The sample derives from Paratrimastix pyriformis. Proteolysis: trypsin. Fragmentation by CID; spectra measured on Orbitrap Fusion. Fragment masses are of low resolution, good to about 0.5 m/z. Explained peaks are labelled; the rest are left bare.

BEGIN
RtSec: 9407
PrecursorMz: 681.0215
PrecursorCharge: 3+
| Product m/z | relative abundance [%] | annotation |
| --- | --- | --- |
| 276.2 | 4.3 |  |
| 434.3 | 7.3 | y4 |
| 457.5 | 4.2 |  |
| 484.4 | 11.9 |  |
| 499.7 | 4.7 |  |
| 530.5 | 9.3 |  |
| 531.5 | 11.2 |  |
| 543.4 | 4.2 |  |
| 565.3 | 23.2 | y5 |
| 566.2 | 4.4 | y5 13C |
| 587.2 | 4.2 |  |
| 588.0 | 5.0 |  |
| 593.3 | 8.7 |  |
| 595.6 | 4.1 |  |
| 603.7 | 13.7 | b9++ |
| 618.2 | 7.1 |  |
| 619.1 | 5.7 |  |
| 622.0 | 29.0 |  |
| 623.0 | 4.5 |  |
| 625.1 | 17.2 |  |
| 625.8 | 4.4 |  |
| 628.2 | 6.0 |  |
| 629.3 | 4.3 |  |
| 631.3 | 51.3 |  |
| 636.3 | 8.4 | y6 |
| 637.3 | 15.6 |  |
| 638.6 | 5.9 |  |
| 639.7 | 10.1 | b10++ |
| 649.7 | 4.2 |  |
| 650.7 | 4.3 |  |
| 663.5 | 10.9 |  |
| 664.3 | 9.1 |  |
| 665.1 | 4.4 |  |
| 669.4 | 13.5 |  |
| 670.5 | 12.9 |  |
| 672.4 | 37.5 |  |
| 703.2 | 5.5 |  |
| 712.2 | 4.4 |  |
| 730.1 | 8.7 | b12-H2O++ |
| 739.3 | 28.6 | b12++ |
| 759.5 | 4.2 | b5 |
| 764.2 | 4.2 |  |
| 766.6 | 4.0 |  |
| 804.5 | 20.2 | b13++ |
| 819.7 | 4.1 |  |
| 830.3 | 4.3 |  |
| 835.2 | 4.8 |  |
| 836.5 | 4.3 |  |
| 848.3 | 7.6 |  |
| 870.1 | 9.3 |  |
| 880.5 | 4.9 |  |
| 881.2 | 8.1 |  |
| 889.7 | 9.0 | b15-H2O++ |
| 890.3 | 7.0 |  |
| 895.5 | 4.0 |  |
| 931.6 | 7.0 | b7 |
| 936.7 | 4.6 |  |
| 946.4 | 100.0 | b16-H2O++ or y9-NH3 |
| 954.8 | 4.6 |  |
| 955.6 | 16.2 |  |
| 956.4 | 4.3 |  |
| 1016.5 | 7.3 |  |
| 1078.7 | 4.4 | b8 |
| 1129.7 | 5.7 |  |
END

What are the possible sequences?
[TMT6plex]-LTSDLATFQAQAMSTIN - 0.99

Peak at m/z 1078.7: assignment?
The peak at m/z 1078.7 belongs to b8, i.e. the first 8 residues (LTSDLATF), charge 1+.

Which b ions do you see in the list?
b5, b7, b8, b9, b10, b12 and b13.

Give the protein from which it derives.
E3 ubiquitin-protein ligase HECTD1 (PAPYR_9172, A0ABQ8UEP8), residues 130 to 146.

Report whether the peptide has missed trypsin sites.
No site was missed.